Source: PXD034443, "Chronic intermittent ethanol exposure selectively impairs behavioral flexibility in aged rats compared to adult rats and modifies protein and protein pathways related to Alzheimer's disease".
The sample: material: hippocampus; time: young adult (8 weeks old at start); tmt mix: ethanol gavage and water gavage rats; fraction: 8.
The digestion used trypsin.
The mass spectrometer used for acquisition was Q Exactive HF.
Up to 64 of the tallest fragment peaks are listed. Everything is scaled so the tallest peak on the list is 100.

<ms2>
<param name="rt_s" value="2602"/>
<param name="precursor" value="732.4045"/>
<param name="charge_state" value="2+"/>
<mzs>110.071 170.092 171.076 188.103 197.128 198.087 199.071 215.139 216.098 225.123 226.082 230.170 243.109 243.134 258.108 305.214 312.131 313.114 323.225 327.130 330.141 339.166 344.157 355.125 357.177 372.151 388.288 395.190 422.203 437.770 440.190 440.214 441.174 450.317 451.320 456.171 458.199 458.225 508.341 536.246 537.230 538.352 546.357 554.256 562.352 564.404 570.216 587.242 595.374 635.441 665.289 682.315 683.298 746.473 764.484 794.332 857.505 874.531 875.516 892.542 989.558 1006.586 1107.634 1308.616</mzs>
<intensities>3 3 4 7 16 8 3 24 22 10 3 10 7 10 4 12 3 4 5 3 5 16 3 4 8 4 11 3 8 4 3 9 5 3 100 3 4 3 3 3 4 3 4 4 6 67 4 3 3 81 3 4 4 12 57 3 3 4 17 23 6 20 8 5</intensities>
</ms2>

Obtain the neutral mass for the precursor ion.
In daltons, 1462.794, from (m/z − 1.00728) × 2.

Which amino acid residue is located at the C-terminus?
It is lysine (K).

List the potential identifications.
EINTNQEALK[TMTpro] (99%)

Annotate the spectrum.
188.103 (int(NT-CO)); 198.087 (int(NT-H2O)); 215.139 (a2); 216.098 (int(NT)); 225.123 (b2-H2O); 243.109 (int(NQ)); 243.134 (b2); 258.108 (int(QE)); 305.214 (tag ion); 312.131 (int(NTN-H2O)); 330.141 (int(NTN)); 339.166 (b3-H2O); 344.157 (int(TNQ)); 357.177 (b3); 372.151 (int(NQE)); 437.770 (y5-H2O^2); 440.214 (b4-H2O); 451.320 (y1); 458.199 (int(NTNQ)); 458.225 (b4); 554.256 (b5-H2O); 564.404 (y2); 635.441 (y3); 682.315 (b6-H2O); 683.298 (b6-NH3); 746.473 (y4-H2O); 764.484 (y4); 874.531 (y5-H2O); 875.516 (y5-NH3); 892.542 (y5); 989.558 (y6-NH3); 1006.586 (y6); 1107.634 (y7)

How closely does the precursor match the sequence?
-0.5 ppm, based on a calculated m/z of 732.4049.

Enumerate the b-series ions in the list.
b2, b3 and b4.

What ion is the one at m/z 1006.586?
The peak at m/z 1006.586 is y6: the last 6 residues (NQEALK), charge 1+.